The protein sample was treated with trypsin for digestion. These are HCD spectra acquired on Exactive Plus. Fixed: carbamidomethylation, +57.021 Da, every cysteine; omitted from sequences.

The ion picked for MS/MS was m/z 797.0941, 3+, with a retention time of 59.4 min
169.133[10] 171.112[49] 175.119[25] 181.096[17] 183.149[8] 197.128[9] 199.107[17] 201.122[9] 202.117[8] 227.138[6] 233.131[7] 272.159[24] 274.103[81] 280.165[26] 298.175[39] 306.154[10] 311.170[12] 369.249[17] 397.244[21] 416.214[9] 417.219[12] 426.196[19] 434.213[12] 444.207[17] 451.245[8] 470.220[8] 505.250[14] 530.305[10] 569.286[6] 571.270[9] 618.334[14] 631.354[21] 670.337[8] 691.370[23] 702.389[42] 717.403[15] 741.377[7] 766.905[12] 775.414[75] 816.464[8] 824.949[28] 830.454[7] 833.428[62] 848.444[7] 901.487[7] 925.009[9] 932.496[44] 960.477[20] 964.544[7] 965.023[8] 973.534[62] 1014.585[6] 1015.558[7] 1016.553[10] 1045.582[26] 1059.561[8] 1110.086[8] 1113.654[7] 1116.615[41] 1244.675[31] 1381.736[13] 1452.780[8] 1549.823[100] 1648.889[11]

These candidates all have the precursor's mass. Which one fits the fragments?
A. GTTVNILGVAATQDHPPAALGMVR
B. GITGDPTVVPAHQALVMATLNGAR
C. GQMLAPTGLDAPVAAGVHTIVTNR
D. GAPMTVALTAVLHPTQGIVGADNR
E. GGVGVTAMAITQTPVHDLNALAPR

Answer B: GITGDPTVVPAHQALVMATLNGAR. The number of matched b and y ions is 2 for A, 25 for B, 2 for C, 3 for D and 3 for E.

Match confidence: 0.99
Peak labels:
- y1+, 175.119
- y4+, 417.219
- y5+, 530.305
- y6+, 631.354
- y7+, 702.389
- y8+, 833.428
- y9+, 932.496
- y10+, 1045.582
- y11+, 1116.615
- y12+, 1244.675
- y13+, 1381.736
- y13++, 691.370
- y14+, 1452.780
- y15+, 1549.823
- y15++, 775.414
- y16+, 1648.889
- y16++, 824.949
- y18++, 925.009
- y19++, 973.534
- y21++, 1059.561
- y22++, 1110.086
- b2+, 171.112
- b3+, 272.159
- b5+, 444.207
- b8+, 741.377
- y15-NH3++, 766.905
- y19-NH3++, 965.023
- b4-H2O+, 311.170
- b5-H2O+, 426.196
- a5+, 416.214
- VP-CO internal, 169.133
- PT-H2O internal, 181.096
- VP internal, 197.128
- PT internal, 199.107
- TV internal, 201.122
- TGD internal, 274.103
- PTV-H2O internal, 280.165
- PTV internal, 298.175
- PAH internal, 306.154
- PTVV internal, 397.244
- PAHQ internal, 434.213
- PAHQA internal, 505.250
- PAHQAL internal, 618.334